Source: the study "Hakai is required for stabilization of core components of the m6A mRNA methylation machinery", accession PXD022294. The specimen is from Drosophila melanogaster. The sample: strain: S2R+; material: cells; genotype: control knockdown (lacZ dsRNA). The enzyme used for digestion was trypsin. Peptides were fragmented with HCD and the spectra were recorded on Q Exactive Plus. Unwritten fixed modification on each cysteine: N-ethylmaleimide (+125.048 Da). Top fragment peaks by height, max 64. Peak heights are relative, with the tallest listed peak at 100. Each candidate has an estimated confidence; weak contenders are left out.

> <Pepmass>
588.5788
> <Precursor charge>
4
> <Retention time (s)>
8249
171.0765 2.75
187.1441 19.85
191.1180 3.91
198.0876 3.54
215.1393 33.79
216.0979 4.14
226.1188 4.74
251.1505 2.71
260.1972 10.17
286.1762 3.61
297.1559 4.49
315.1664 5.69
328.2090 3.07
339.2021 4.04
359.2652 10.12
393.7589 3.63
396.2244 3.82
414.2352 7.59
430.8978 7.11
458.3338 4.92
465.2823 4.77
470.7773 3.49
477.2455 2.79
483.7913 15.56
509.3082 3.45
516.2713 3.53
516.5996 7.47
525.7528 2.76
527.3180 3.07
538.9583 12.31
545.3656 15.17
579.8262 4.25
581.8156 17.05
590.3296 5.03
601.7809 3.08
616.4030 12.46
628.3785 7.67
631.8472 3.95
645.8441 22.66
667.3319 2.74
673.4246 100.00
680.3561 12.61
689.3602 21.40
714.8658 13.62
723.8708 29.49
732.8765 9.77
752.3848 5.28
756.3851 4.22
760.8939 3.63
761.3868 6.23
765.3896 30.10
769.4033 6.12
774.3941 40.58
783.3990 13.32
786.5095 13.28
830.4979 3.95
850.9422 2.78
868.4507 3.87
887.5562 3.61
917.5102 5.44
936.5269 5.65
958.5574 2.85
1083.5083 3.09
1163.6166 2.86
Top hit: TLLHSLRDPEQSSTIGASVVLK
Est. probability: 99%
Molecular formula: C102H175N29O34; Calculated mass: 2350.2856 Da; Precursor error: +0.2 ppm; Bonds covered: 14 of 21; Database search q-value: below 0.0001; Protein's organism: Drosophila melanogaster; Observed mass: 2350.286 Da
Ions assigned: 260.1972: y2 +LK, 359.2652: y3 +V, 458.3338: y4 +V, 545.3656: y5 +S, 616.4030: y6 +A, 673.4246: y7 +G, 786.5095: y8 +I, 393.7589: y8^2, 887.5562: y9 +T, 215.1393: b2 +TL, 465.2823: b4 +LH, 936.5269: b8, 581.8156: b10^2 +PE, 645.8441: b11^2 +Q, 430.8978: b11^3, 689.3602: b12^2 +S, 732.8765: b13^2 +S, 783.3990: b14^2 +T, 868.4507: b16^2 +IG, 328.2090: y7-H2O^2, 680.3561: b12-H2O^2, 723.8708: b13-H2O^2, 774.3941: b14-H2O^2, 187.1441: a2, 198.0876: internal QS-H2O, 216.0979: internal QS, 251.1505: internal LH, 286.1762: internal SVV, 315.1664: internal GASV